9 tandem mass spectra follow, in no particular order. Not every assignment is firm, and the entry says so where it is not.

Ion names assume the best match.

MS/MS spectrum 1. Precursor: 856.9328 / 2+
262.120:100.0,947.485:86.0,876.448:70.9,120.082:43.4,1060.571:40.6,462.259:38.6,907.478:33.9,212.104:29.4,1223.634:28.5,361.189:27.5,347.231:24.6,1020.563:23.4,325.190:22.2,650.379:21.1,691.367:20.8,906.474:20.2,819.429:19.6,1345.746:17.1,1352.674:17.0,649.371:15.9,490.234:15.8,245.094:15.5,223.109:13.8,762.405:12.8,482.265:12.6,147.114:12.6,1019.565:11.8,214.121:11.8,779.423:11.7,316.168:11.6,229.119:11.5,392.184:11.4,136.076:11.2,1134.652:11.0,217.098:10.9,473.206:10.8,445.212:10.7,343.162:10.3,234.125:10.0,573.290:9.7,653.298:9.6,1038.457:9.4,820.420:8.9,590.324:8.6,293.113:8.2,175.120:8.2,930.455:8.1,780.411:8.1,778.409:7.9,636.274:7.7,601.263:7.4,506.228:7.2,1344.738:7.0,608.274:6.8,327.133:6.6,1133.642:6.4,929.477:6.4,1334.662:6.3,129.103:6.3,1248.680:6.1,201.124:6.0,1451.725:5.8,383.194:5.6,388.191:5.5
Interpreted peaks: 120.08 -> imm F, 129.10 -> y_1-H2O, 136.08 -> imm Y, 147.11 -> y_1, 201.12 -> int(SI), 214.12 -> int(NV), 229.12 -> int(VE), 234.13 -> a_2, 245.09 -> b_2-NH3, 262.12 -> b_2, 293.11 -> int(EY), 343.16 -> int(NVE), 347.23 -> y_3, 361.19 -> b_3, 392.18 -> int(VEY), 462.26 -> y_4, 473.21 -> b_4-NH3, 490.23 -> b_4, 506.23 -> int(NVEY), 573.29 -> y_5-NH3, 590.32 -> y_5, 636.27 -> b_5-NH3, 653.30 -> b_5, 691.37 -> y_6, 762.41 -> y_7, 819.43 -> y_8, 876.45 -> y_9, 929.48 -> y_10-H2O, 930.46 -> y_10-NH3, 947.49 -> y_10, 1060.57 -> y_11, 1223.63 -> y_12, 1334.66 -> y_13-H2O, 1352.67 -> y_13
Candidates, best first:
1. FNVEYIAGGATQN(+0.98)SIK - 99%
Mods: deamidation on N13
Calculated mass: 1711.8417 Da

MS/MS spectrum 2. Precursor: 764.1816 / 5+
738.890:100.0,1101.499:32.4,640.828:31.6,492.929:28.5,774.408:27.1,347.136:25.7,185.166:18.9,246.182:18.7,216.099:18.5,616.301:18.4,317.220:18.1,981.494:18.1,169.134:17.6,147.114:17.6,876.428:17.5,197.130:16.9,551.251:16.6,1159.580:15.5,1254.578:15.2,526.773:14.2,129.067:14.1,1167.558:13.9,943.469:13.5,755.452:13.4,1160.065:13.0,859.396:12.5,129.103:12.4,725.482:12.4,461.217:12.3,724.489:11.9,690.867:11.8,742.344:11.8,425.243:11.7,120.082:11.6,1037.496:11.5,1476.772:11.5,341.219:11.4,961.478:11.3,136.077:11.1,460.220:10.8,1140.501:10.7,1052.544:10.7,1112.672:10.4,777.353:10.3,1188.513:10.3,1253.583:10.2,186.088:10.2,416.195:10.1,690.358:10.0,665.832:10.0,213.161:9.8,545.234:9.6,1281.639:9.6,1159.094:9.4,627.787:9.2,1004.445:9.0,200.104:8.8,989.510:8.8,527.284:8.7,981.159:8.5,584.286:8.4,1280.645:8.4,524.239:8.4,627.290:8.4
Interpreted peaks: 120.08 -> imm F, 129.07 -> b_2, 129.10 -> y_1-H2O, 136.08 -> imm Y, 147.11 -> y_1, 169.13 -> int(PV-CO), 185.17 -> int(VI-CO), 186.09 -> int(AN), 197.13 -> int(PV), 200.10 -> b_3, 213.16 -> int(VI), 216.10 -> int(SQ), 246.18 -> y_2, 317.22 -> y_3, 341.22 -> int(QVI), 425.24 -> int(PVLD), 461.22 -> b_5, 492.93 -> y_13+++, 526.77 -> y_9++, 545.23 -> b_6-NH3, 584.29 -> y_10++, 640.83 -> y_11++, 690.36 -> y_12++, 738.89 -> y_13++, 755.45 -> y_7, 774.41 -> y_14++, 777.35 -> b_8, 859.40 -> b_9-NH3, 876.43 -> b_9, 943.47 -> y_26+++, 961.48 -> y_18++, 981.16 -> y_27+++, 981.49 -> y_27+++ M+1, 989.51 -> b_10, 1052.54 -> y_9, 1159.09 -> y_22++, 1167.56 -> y_10, 1280.65 -> y_11, 1281.64 -> y_11 M+1, 1476.77 -> y_13
Candidates, best first:
1. GAANFTSQVIIM(+15.99)NHPGQIGN(-17.03)GYAPVLDC(+57.02)HTSHIAVK - 60%

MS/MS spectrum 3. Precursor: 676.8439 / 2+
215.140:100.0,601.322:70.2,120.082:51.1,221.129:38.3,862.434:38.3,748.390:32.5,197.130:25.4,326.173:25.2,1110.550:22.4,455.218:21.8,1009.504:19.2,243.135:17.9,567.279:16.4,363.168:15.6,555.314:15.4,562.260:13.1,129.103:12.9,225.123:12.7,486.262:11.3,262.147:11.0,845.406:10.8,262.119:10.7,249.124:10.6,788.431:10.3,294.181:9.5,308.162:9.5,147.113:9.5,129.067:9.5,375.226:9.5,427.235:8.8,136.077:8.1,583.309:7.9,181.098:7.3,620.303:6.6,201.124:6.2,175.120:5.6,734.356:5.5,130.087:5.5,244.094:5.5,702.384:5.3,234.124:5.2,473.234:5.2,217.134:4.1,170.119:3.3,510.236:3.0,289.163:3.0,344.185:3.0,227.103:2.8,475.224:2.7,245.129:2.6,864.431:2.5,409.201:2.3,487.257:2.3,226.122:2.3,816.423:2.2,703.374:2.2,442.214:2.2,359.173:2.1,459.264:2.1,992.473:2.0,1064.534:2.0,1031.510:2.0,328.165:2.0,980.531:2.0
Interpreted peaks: 120.08 -> imm F, 129.10 -> y_1-H2O, 130.09 -> y_1-NH3, 147.11 -> y_1, 215.14 -> a_2, 217.13 -> int(FP-CO), 221.13 -> int(TF-CO), 225.12 -> b_2-H2O, 227.10 -> int(PT(+27.99)), 234.12 -> int(FN-CO), 243.14 -> b_2, 245.13 -> int(FP), 249.12 -> int(TF), 262.12 -> int(FN), 326.17 -> b_3-H2O, 344.19 -> b_3, 359.17 -> int(NFP), 363.17 -> int(TFN), 375.23 -> y_3, 455.22 -> int(PT(+27.99)ID), 486.26 -> y_4-H2O, 487.26 -> int(FPT(+27.99)I), 510.24 -> int(TFNF), 583.31 -> y_5-H2O, 601.32 -> y_5, 734.36 -> b_6-H2O, 748.39 -> y_6, 845.41 -> y_7-NH3, 862.43 -> y_7, 992.47 -> y_8-NH3, 1009.50 -> y_8, 1110.55 -> y_9
Candidates, best first:
1. EITFNFPT(+27.99)IDK - 90%
Mods: formylation on T8
Calculated mass: 1351.6660 Da
Source protein: Ribulose bisphosphate carboxylase large chain (rbcL, O03042)

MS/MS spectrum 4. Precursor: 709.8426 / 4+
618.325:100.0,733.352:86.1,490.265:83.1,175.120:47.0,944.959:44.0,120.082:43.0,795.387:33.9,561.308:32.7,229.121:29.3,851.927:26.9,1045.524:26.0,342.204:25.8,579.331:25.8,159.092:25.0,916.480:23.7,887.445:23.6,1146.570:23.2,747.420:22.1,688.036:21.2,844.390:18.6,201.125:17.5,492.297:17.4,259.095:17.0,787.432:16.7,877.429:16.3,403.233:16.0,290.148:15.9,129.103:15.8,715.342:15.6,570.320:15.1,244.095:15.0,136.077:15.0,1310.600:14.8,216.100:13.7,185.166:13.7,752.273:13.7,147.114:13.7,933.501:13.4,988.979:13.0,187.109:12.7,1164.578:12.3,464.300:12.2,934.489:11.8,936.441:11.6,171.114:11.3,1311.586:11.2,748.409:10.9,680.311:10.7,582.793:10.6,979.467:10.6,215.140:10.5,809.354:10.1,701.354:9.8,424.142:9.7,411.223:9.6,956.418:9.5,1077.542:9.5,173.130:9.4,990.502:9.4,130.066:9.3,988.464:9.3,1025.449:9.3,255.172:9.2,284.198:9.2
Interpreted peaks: 120.08 -> imm F, 159.09 -> imm W, 171.11 -> b_2, 173.13 -> int(SI-CO), 175.12 -> y_1, 201.13 -> int(SI), 216.10 -> int(SQ), 229.12 -> int(DL), 244.10 -> int(QD), 284.20 -> b_3, 290.15 -> y_2, 403.23 -> y_3, 464.30 -> a_5, 490.27 -> y_4, 492.30 -> b_5, 561.31 -> y_5, 579.33 -> b_6, 618.33 -> y_6, 715.34 -> y_7-H2O, 733.35 -> y_7, 747.42 -> b_8, 795.39 -> b_14++, 844.39 -> y_8-NH3, 851.93 -> b_15++, 887.45 -> b_16++, 933.50 -> b_9, 944.96 -> b_17++, 979.47 -> b_18-H2O++
Candidates, best first:
1. IGIAHSPAWFEAH(+57.02)DLADSQDGASIDR - 60%
2. IGIAHSPAWFE(+57.02)AHDLADSQDGASIDR - 10%
3. IGIAHSPAWFEAHD(+57.02)LADSQDGASIDR - 5%

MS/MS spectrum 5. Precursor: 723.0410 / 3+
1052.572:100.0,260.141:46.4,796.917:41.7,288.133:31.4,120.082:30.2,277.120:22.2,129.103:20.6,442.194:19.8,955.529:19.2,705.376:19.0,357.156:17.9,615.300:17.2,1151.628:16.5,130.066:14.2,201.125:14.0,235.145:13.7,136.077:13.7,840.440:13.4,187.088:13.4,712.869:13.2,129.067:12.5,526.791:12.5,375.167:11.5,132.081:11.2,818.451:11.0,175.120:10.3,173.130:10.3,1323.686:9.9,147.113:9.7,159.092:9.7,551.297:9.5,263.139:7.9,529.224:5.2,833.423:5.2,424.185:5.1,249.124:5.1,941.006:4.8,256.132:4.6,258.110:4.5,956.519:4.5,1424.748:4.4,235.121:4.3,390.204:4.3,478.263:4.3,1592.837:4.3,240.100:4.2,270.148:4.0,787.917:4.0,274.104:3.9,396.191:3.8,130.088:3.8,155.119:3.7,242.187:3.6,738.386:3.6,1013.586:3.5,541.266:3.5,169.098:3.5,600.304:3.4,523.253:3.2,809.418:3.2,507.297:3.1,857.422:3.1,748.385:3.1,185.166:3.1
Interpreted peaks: 159.09 -> imm W, 169.10 -> int(PA), 173.13 -> int(SI-CO), 175.12 -> y_1, 201.13 -> int(SI), 235.12 -> int(PH), 256.13 -> int(SPA), 260.14 -> a_2, 270.15 -> int(PAT), 274.10 -> int(TGD), 288.13 -> b_2, 357.16 -> b_3-H2O, 375.17 -> b_3, 442.19 -> int(PATGD), 478.26 -> y_8++, 526.79 -> y_9++, 541.27 -> int(PATGDV), 705.38 -> y_6, 712.87 -> y_13++, 748.39 -> y_14++, 787.92 -> y_15-H2O++, 796.92 -> y_15++, 818.45 -> y_7, 840.44 -> y_16++, 955.53 -> y_8, 1052.57 -> y_9, 1151.63 -> y_10, 1323.69 -> y_12, 1424.75 -> y_13, 1592.84 -> y_15
Candidates, best first:
1. TWSISPATGDVPHLSC(+71.04)LGVR - 70%

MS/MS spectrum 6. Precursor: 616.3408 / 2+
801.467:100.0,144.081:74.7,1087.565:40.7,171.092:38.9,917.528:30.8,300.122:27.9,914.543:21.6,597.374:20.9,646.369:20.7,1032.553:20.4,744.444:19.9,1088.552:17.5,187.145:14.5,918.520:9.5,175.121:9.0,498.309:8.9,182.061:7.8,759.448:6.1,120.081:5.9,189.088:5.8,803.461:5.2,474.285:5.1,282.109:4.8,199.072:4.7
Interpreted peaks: 120.08 -> imm F, 175.12 -> y_1, 189.09 -> a_2, 199.07 -> b_2-H2O, 300.12 -> b_3-H2O, 498.31 -> y_4, 597.37 -> y_5, 744.44 -> y_6, 801.47 -> y_7, 914.54 -> y_8
Candidates, best first:
1. ESTLGFVD(-18.01)LLR - 85%
Mods: dehydration on D8
Calculated mass: 1230.6608 Da
Source protein: Ribulose bisphosphate carboxylase large chain (rbcL, O03042)

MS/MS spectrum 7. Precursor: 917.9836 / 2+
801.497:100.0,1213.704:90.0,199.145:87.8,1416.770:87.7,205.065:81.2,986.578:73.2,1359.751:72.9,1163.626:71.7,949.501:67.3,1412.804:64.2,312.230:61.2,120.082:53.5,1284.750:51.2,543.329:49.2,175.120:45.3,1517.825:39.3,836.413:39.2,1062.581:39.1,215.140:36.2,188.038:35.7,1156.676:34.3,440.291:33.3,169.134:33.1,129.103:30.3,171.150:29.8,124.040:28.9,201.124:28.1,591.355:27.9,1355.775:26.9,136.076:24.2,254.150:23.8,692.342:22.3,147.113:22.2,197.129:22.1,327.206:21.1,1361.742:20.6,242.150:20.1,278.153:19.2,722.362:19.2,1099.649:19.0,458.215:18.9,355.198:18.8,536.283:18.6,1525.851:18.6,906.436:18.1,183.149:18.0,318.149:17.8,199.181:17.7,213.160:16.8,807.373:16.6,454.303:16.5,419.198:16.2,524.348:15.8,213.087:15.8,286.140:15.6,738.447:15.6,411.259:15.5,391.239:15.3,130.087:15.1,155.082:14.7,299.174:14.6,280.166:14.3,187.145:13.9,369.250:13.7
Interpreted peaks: 120.08 -> imm F, 175.12 -> y_1, 205.07 -> b_2, 254.15 -> b_3-CH4SO, 318.15 -> b_3, 355.20 -> b_4-CH4SO, 411.26 -> int(PVTI), 419.20 -> b_4, 458.22 -> b_5-H2O, 524.35 -> int(PVTIL), 536.28 -> y_4, 722.36 -> y_5, 836.41 -> y_6, 949.50 -> y_7, 1062.58 -> y_8, 1163.63 -> y_9, 1359.75 -> y_11, 1416.77 -> y_12, 1517.83 -> y_13
Candidates, best first:
1. GM(+15.99)LTGPVTILNWS(+27.99)FVR - 85%
Mods: oxidation on M2 and formylation on S13
Calculated mass: 1833.9447 Da

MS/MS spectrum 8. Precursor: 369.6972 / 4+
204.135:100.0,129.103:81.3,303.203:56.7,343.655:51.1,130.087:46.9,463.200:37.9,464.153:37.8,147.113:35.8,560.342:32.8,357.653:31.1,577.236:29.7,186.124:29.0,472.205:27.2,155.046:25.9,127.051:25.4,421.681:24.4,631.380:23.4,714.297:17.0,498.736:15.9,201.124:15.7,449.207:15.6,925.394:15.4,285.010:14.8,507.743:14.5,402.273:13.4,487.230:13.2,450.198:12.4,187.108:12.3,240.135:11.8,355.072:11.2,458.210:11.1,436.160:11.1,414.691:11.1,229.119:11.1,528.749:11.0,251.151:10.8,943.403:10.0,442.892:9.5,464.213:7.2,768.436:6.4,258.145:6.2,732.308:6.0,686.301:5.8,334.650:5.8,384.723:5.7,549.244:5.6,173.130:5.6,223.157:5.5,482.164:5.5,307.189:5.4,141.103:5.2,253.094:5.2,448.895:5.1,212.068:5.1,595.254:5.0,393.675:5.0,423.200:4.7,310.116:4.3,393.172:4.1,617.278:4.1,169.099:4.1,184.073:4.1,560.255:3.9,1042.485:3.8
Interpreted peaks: 129.10 -> y_1-H2O, 130.09 -> y_1-NH3, 147.11 -> y_1, 186.12 -> y_2-H2O, 187.11 -> y_2-NH3, 201.12 -> a_2, 204.14 -> y_2, 229.12 -> b_2, 258.15 -> a_3, 303.20 -> y_3, 307.19 -> y_7-H2O++, 310.12 -> int(GDH), 384.72 -> y_8++, 402.27 -> y_4, 423.20 -> b_8++, 487.23 -> b_10++, 528.75 -> b_11-H2O++, 560.34 -> y_6, 577.24 -> b_6-H2O, 595.25 -> b_6, 631.38 -> y_7, 768.44 -> y_8
Candidates, best first:
1. (+27.99)-LSGGDHIHAGTVVGK - 50%
2. LS(+27.99)GGDHIHAGTVVGK - 20%

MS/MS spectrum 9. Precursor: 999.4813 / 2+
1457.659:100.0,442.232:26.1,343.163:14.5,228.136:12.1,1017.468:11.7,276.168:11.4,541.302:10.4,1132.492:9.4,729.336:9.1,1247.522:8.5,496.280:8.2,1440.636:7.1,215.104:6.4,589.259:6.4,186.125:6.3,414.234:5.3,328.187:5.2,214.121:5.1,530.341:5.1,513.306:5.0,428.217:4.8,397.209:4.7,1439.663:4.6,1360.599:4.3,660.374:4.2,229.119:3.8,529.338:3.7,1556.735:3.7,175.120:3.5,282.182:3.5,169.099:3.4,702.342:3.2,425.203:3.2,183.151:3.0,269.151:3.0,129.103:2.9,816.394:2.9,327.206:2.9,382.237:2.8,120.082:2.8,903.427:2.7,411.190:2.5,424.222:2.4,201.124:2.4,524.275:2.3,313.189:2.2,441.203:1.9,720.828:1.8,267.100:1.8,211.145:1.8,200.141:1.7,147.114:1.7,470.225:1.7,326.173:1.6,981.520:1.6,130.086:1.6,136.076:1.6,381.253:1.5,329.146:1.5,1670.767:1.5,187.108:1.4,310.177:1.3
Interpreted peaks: 175.12 -> y_1, 183.15 -> int(PL-CO), 186.13 -> int(NV-CO), 187.11 -> a_2, 200.14 -> int(LN-CO), 201.12 -> int(DL-CO), 211.15 -> int(PL), 214.12 -> int(NV), 215.10 -> b_2, 228.14 -> int(LN), 229.12 -> int(DL), 276.17 -> y_2, 310.18 -> b_3-H2O, 326.17 -> int(PLD), 327.21 -> int(LNV), 328.19 -> b_3, 343.16 -> int(DLN), 414.23 -> a_4, 424.22 -> b_4-H2O, 425.20 -> b_4-NH3, 441.20 -> int(PLDD), 442.23 -> b_4, 513.31 -> a_5, 524.28 -> b_5-NH3, 541.30 -> b_5, 589.26 -> y_5, 702.34 -> y_6, 720.83 -> y_13-NH3++, 729.34 -> y_13++, 816.39 -> y_7, 903.43 -> y_8, 1017.47 -> y_9, 1132.49 -> y_10, 1247.52 -> y_11, 1360.60 -> y_12, 1439.66 -> y_13-H2O, 1440.64 -> y_13-NH3, 1457.66 -> y_13, 1556.74 -> y_14, 1670.77 -> y_15
Candidates, best first:
1. VDLNVPLDDNSNITDD(-18.01)TR - 35%
2. VDLNVPLDDNSNITD(-18.01)DTR - 35%
3. VDLNVPLDDNSNIT(-18.01)DDTR - 25%

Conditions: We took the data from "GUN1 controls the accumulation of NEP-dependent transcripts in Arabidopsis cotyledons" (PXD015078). The sample originates from Arabidopsis thaliana. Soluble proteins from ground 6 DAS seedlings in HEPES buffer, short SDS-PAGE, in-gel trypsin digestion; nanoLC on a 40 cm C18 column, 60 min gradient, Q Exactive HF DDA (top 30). Enzyme: trypsin.